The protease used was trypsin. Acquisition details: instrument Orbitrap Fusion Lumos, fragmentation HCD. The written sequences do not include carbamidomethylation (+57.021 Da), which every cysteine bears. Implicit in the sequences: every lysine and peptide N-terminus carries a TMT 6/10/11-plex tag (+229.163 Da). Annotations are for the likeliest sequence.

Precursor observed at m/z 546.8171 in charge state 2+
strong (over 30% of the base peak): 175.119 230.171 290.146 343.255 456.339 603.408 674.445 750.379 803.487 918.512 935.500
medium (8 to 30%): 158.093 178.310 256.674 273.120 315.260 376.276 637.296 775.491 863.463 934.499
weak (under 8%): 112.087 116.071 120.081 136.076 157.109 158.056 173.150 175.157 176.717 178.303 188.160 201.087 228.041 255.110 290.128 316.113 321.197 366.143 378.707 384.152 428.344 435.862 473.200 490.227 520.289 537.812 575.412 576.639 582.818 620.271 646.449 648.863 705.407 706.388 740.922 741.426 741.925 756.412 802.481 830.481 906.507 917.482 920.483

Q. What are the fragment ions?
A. y1+ +R = 175.119, y2+ +D = 290.146, y4+ +AE = 490.227, y5+ +F = 637.296, y6+ +L = 750.379, b1+ +L = 343.255, b2+ +L = 456.339, b3+ +F = 603.408, b4+ +A = 674.445, b5+ +E = 803.487, b6+ +D = 918.512, y1-H2O+ = 157.109, y1-NH3+ = 158.093, y2-NH3+ = 273.120, y4-NH3+ = 473.200, y5-NH3+ = 620.271, a1+ = 315.260, a2+ = 428.344, a3+ = 575.412, a4+ = 646.449, a5+ = 775.491, parent-H2O++ = 537.812, internal-AE = 201.087, internal-AED = 316.113, Imm-R-NH3 = 112.087, Imm-F = 120.081, whole tag = 230.171

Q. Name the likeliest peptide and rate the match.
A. LLFAEDR
How sure: 99%
Alternative assignments: n/a

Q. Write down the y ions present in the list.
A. y1, y2, y4, y5 and y6.

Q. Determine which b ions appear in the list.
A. b1, b2, b3, b4, b5 and b6.